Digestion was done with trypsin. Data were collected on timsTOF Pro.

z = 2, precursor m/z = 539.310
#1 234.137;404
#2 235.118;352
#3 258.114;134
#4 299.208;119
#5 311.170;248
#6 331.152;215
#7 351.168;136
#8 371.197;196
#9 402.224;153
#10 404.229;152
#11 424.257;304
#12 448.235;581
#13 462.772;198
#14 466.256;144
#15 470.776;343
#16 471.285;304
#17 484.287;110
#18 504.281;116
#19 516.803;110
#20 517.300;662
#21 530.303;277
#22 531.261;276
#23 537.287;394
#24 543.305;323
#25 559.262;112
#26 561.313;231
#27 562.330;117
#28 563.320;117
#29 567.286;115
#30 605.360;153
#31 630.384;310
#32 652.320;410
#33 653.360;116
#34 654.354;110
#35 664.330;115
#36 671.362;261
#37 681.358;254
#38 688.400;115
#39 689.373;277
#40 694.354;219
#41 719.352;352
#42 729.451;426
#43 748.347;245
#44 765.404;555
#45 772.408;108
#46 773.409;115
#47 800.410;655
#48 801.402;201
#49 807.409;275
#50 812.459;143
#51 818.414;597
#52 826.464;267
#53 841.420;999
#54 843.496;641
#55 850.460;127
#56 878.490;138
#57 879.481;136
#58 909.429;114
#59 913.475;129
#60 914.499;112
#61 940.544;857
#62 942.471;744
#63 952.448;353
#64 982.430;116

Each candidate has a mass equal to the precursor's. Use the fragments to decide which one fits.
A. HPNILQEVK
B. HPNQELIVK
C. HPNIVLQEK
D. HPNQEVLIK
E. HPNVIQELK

Select E (HPNVIQELK). Number of matched b and y ions: 6 for A, 7 for B, 8 for C, 7 for D and 12 for E.

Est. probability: 99%
Ions assigned: y4 (517.300), y5 +I (630.384), y6 +V (729.451), y7 +N (843.496), y8 +P (940.544), y8^2 (470.776), b2 +HP (235.118), b4 +NV (448.235), b5 +I (561.313), b6 +Q (689.373), b7 +E (818.414), b8^2 +L (466.256), y7-NH3 (826.464), b3-H2O (331.152), b5-H2O (543.305), b6-H2O (671.362), b7-H2O (800.410), b7-NH3 (801.402), b8-H2O (913.475), parent-H2O^2 (530.303), int. PNV (311.170), int. PNVI (424.257), int. PNVIQE (681.358)